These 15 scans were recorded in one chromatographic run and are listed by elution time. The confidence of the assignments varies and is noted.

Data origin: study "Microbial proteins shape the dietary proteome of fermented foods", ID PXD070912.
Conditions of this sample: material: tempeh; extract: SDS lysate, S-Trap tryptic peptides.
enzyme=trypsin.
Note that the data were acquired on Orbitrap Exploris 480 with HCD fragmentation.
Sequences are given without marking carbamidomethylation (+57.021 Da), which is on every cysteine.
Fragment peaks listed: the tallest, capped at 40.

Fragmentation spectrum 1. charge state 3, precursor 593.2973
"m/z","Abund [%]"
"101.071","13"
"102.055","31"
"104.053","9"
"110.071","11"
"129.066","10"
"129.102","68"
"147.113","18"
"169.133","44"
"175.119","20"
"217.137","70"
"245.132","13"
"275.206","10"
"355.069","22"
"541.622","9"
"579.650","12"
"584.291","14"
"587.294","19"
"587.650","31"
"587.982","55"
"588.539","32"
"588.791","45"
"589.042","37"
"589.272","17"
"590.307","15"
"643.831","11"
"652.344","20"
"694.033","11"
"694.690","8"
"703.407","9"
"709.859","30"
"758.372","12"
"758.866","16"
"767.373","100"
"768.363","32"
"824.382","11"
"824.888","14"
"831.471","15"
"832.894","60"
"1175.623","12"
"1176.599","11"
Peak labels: y1 (147.113), y2 (275.206), y10 (1175.623), y11 2+ (652.344), y12 2+ (709.859), y13 2+ (767.373), y14 2+ (832.894), b2 (245.132), y1-H2O (129.102), y11-NH3 2+ (643.831), y13-H2O 2+ (758.372), y13-NH3 2+ (758.866), y14-NH3 2+ (824.382), a2 (217.137), precursor-H2O 3+ (587.294), Imm-Q (101.071), Imm-E (102.055), Imm-M (104.053), y14-NH3 2+ isotope (824.888)
Suggested sequence: IMDN(deam)QSEQLEGKEKK
How sure: high, 85%
Lower-ranked matches: n/a

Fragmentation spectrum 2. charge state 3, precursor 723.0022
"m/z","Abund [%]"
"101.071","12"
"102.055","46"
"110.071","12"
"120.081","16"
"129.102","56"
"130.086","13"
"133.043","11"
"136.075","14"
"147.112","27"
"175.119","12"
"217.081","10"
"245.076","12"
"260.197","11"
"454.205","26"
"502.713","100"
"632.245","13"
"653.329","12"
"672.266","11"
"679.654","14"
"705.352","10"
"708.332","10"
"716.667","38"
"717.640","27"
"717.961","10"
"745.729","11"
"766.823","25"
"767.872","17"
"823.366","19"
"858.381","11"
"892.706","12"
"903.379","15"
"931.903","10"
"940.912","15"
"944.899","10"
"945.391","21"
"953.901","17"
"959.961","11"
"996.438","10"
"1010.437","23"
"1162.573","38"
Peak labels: y1 (147.112), y2 (260.197), y10 (1162.573), y13 2+ (767.872), y17 3+ (679.654), b5 (632.245), b8 2+ (502.713), b13 2+ (766.823), b14 2+ (823.366), b15 2+ (903.379), b16 2+ (953.901), b17 2+ (1010.437), y1-H2O (129.102), y1-NH3 (130.086), b16-H2O 2+ (944.899), b16-NH3 2+ (945.391), a1 (102.055), precursor-H2O 3+ (716.667), Imm-C(cam) (133.043)
Suggested sequence: ERGCETRN(deam)GVEENICTLK as its M+1 isotope
How sure: moderate, 75%
Lower-ranked matches: n/a

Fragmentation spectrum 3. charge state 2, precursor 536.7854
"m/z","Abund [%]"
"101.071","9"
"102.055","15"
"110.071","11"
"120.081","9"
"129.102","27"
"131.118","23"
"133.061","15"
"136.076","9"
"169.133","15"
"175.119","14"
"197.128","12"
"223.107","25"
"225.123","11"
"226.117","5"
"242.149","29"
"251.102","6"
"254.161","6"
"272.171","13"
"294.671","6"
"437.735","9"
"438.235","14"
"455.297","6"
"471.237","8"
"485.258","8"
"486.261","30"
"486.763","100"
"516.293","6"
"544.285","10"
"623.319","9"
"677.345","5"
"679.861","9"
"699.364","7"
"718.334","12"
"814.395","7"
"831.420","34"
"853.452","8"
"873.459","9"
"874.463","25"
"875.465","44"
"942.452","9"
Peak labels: y1 (133.061), y6 (718.334), y7 (831.420), b2 (242.149), y7-NH3 (814.395), y8-NH3 (942.452), y8-H2O 2+ (471.237), b2-NH3 (225.123), Imm-Q (101.071), Imm-E (102.055)
Suggested sequence: LQLNKVDEN
How sure: moderate, 75%
Lower-ranked matches: n/a

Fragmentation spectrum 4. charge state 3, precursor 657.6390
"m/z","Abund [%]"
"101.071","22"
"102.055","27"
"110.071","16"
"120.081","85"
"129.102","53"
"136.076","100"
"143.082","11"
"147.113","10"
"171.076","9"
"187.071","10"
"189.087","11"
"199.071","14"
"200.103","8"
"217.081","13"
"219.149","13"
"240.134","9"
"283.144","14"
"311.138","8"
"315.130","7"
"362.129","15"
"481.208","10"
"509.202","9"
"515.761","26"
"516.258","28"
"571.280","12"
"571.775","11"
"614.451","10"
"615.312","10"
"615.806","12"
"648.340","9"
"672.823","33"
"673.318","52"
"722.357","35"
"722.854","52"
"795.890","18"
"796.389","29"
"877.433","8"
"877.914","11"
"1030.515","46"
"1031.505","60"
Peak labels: y1 (147.113), y9 (1031.505), y9 2+ (516.258), y11 2+ (615.806), y12 2+ (673.318), y13 2+ (722.854), y14 2+ (796.389), y15 2+ (877.914), b2 (217.081), y1-H2O (129.102), y10-H2O 2+ (571.280), y10-NH3 2+ (571.775), b2-H2O (199.071), b4-H2O (509.202), a1 (102.055), a2 (189.087), internal DA (187.071), internal AQ (200.103), internal YF-CO (283.144), internal YF (311.138), internal DAQ (315.130), Imm-Q (101.071), Imm-F (120.081), Imm-Y (136.076)
Suggested sequence: ESYFVDAQPQ(deam)QKEEGSK
How sure: very low, 35%
Lower-ranked matches: ESYFVDAQPQQ(deam)KEEGSK (very low, 35%); ESYFVDAQ(deam)PQQKEEGSK (very low, 15%)
Positional isomers that this scan does not fully resolve.

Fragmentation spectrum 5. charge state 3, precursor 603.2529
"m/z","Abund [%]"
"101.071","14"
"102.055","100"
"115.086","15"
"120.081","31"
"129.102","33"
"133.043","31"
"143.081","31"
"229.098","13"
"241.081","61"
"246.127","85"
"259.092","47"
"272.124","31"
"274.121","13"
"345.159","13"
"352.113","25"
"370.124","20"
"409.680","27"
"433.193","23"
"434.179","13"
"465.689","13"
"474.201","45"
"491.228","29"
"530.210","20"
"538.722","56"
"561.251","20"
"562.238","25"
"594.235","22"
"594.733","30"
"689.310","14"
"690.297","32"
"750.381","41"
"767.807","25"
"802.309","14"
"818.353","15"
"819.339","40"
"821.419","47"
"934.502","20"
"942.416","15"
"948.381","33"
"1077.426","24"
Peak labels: y4 (491.228), y7 (942.416), y12 2+ (767.807), b2 (274.121), y4-NH3 (474.201), y9-NH3 2+ (594.235), a1 (133.043), a2 (246.127), Imm-F (120.081), y9-NH3 2+ isotope (594.733)
Suggested sequence: CLDTNDFCYKPCKS
How sure: low, 60%
Lower-ranked matches: n/a

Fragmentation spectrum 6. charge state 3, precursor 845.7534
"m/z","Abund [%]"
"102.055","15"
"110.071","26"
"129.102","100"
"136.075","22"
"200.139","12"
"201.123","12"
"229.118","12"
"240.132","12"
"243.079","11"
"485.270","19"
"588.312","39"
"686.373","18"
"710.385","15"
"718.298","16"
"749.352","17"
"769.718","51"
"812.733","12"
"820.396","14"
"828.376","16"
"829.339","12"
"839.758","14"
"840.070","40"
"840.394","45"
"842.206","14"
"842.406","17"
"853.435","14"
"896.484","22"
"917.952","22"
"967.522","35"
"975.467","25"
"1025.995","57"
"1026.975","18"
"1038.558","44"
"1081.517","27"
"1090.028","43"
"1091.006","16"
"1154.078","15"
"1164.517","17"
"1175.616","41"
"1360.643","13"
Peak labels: y6 (710.385), y8 (896.484), y9 (967.522), y10 (1038.558), y11 (1175.616), y11 2+ (588.312), y13 2+ (686.373), y16 2+ (853.435), y17 2+ (917.952), y18 2+ (975.467), y19 2+ (1025.995), y20 2+ (1090.028), y21 2+ (1154.078), y21 3+ (769.718), y22 3+ (812.733), b2 (229.118), b4 (485.270), b10 (1164.517), b12 (1360.643), b13 2+ (749.352), b15 2+ (820.396), y20-NH3 2+ (1081.517), a2 (201.123), precursor-H2O 3+ (839.758), precursor-NH3 3+ (840.070), Imm-E (102.055), Imm-H (110.071), Imm-Y (136.075)
Suggested sequence: VEKQTDEYGNPVHAASVTYVATR
How sure: very high, 99%
Lower-ranked matches: n/a

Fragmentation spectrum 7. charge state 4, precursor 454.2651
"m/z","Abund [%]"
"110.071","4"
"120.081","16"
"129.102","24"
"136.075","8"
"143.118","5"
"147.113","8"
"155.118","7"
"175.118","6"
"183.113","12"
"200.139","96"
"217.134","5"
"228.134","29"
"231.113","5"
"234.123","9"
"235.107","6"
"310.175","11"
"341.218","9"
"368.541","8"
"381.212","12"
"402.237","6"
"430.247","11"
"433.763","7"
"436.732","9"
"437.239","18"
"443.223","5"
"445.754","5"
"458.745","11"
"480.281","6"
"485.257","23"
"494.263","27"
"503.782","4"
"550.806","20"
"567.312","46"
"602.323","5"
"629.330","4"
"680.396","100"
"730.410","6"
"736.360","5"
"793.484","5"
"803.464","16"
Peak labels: no assignments
Suggested sequence: no peptide assigned

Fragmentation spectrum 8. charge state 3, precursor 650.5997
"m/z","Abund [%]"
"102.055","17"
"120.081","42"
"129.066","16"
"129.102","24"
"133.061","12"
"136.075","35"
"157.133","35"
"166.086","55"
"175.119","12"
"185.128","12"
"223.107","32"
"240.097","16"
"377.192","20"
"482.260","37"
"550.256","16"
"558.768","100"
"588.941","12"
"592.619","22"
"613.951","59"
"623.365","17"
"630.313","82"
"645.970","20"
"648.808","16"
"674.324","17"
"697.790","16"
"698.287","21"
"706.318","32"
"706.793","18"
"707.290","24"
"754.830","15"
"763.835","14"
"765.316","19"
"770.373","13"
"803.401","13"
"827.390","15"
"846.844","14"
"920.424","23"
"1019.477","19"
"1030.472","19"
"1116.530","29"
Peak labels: y1 (175.119), y2 (377.192), y8 (1030.472), y12 2+ (765.316), y13 2+ (846.844), b2-H2O (240.097), a1 (102.055), Imm-Y (136.075)
Suggested sequence: EQYSCDHPPASWDW(ox)R
How sure: low, 40%
Lower-ranked matches: n/a

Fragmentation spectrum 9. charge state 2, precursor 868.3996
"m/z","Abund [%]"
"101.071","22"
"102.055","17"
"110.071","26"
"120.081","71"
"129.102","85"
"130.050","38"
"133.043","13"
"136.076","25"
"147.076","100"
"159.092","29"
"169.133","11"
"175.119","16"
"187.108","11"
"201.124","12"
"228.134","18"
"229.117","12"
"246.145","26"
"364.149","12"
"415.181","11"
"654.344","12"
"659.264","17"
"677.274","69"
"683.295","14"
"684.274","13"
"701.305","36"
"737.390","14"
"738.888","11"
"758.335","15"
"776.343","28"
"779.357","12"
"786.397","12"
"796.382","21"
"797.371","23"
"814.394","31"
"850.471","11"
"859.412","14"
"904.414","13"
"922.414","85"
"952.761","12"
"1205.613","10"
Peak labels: y1 (147.076), y2 (246.145), y8 (922.414), b2 (229.117), b7 (701.305), b8 (814.394), y1-NH3 (130.050), y2-H2O (228.134), b7-H2O (683.295), b8-H2O (796.382), b8-NH3 (797.371), a2 (201.124), a8 (786.397), internal TFD (364.149), internal PSET (415.181), internal PSETFD (677.274), Imm-Q (101.071), Imm-E (102.055), Imm-F (120.081)
Suggested sequence: LDATANDIPSETFDVQ
How sure: high, 90%
Lower-ranked matches: n/a

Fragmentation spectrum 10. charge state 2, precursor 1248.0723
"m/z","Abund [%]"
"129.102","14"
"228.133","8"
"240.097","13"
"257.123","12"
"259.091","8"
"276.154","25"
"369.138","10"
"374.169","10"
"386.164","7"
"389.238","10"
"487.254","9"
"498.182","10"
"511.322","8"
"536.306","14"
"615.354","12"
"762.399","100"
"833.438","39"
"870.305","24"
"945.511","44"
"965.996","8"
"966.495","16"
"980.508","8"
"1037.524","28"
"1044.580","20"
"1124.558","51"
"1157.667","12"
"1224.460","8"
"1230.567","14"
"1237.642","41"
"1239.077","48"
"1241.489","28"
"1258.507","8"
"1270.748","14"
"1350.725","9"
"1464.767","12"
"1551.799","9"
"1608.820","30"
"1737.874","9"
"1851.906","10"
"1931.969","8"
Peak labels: y2 (276.154), y3 (389.238), y4 (536.306), y6 (762.399), y7 (833.438), y8 (980.508), y9 (1037.524), y10 (1124.558), y11 (1237.642), y12 (1350.725), y13 (1464.767), y14 (1551.799), y15 (1608.820), y16 (1737.874), y17 (1851.906), b2 (257.123), b3 (386.164), b11 (1258.507), b2-NH3 (240.097), b3-NH3 (369.138), b4-NH3 (498.182), b7-NH3 (870.305), b11-NH3 (1241.489), precursor-H2O 2+ (1239.077), internal NI (228.133), internal EE (259.091), internal PEF (374.169), internal PEFL (487.254)
Suggested sequence: QQEEENEGSNILSGFAPEFLKE
How sure: high, 90%
Lower-ranked matches: n/a

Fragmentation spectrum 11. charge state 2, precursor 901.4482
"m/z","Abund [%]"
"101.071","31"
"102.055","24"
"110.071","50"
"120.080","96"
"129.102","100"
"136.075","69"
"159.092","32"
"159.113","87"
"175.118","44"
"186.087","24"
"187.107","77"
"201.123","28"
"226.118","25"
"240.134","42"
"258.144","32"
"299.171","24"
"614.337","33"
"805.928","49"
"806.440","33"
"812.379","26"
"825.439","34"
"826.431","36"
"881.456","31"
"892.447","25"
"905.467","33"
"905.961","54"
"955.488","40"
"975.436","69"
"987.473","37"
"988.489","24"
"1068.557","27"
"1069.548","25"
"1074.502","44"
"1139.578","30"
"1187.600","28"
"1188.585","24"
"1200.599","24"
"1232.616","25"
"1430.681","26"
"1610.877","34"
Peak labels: y1 (175.118), y6 (812.379), y7 (975.436), y8 (1074.502), y9 (1187.600), y11 (1430.681), b3 (258.144), b3-H2O (240.134), precursor-NH3 2+ (892.447), Imm-Q (101.071), Imm-Y (136.075)
Suggested sequence: GTVIDQLVYCINSYR as its M+1 isotope
How sure: very high, 99%
Lower-ranked matches: n/a

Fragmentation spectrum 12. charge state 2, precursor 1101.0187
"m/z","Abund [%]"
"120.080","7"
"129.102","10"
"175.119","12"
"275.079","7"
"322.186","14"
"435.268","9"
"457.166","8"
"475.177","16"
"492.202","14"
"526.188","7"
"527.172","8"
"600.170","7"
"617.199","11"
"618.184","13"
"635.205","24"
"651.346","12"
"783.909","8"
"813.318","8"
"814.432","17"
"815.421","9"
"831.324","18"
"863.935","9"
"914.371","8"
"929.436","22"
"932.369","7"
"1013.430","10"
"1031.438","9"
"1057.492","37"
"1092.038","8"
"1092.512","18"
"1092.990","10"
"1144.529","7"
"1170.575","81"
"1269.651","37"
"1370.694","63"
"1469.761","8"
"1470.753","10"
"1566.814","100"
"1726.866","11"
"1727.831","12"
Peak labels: y1 (175.119), y2 (322.186), y3 (435.268), y5 (651.346), y7 (929.436), y8 (1057.492), y9 (1170.575), y10 (1269.651), y11 (1370.694), y12 (1469.761), y13 (1566.814), y13 2+ (783.909), b5 (475.177), b6 (635.205), b8 (831.324), b9 (932.369), b10 (1031.438), b11 (1144.529), b5-H2O (457.166), b6-H2O (617.199), b6-NH3 (618.184), b8-H2O (813.318), b9-H2O (914.371), b10-H2O (1013.430), internal NC (275.079), Imm-F (120.080), y12 isotope (1470.753)
Suggested sequence: TGN(deam)SNCPVTVLQDYSEIFR
How sure: moderate, 65%
Lower-ranked matches: TGNSN(deam)CPVTVLQDYSEIFR (very low, 30%)
Positional isomers that this scan does not fully resolve.

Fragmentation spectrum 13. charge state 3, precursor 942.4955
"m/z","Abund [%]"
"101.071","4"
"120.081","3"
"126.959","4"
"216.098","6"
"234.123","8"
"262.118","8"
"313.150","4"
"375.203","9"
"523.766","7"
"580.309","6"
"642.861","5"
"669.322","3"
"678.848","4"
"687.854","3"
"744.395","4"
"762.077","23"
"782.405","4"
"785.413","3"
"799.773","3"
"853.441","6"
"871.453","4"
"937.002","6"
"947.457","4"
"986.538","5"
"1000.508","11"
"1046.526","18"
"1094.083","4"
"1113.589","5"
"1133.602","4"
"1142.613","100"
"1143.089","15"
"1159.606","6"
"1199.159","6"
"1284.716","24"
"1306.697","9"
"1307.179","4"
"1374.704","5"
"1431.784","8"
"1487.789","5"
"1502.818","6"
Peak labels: no assignments
Suggested sequence: unassigned

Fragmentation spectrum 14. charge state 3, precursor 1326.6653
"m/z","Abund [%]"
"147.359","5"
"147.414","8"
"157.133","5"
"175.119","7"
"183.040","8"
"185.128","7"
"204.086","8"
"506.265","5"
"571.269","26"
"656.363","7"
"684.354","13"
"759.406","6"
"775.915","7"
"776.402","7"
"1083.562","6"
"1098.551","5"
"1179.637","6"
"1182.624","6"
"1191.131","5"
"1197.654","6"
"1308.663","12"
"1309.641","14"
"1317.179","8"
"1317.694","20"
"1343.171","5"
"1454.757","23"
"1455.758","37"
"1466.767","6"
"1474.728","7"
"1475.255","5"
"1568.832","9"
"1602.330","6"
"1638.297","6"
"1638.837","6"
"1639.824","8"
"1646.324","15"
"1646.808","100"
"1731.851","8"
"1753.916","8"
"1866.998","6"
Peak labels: y1 (175.119), y10 2+ (506.265), y15 2+ (776.402), y25 2+ (1343.171), y30 2+ (1646.808), y32 2+ (1731.851), b2 (185.128), b6 (571.269), b7 (684.354), y30-NH3 2+ (1638.297), a2 (157.133), a7 (656.363)
Suggested sequence: AIEAEGIPFTYVSSNFFAGYFLPN(deam)LSQPGATAAPRDR as its M+2 isotope
How sure: low, 45%
Lower-ranked matches: AIEAEGIPFTYVSSN(deam)FFAGYFLPNLSQPGATAAPRDR as its M+2 isotope (very low, 20%); AIEAEGIPFTYVSSNFFAGYFLPNLSQ(deam)PGATAAPRDR as its M+2 isotope (very low, 15%)

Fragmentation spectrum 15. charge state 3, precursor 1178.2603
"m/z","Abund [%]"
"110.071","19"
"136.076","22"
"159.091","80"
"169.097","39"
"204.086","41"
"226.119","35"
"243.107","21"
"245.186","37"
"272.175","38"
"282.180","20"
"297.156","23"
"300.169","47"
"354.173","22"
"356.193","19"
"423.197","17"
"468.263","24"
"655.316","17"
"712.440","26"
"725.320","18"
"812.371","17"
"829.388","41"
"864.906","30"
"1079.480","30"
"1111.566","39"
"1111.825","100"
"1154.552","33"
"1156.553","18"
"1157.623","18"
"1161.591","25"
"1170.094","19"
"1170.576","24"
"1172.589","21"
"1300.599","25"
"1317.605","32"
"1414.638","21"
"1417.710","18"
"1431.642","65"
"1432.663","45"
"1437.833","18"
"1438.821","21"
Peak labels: y2 (245.186), y6 (712.440), b2 (243.107), b3 (356.193), b6 (655.316), b8 (829.388), b11 (1154.552), b12 (1317.605), b13 (1431.642), b7-NH3 (725.320), precursor-NH3 3+ (1172.589), internal PAL (282.180), internal PQA (297.156), internal PALW (468.263), Imm-Y (136.076), Imm-W (159.091)
Suggested sequence: QNIGQNSSPDIYNPQAGSITTATSLDFPALWLL
How sure: high, 90%
Lower-ranked matches: n/a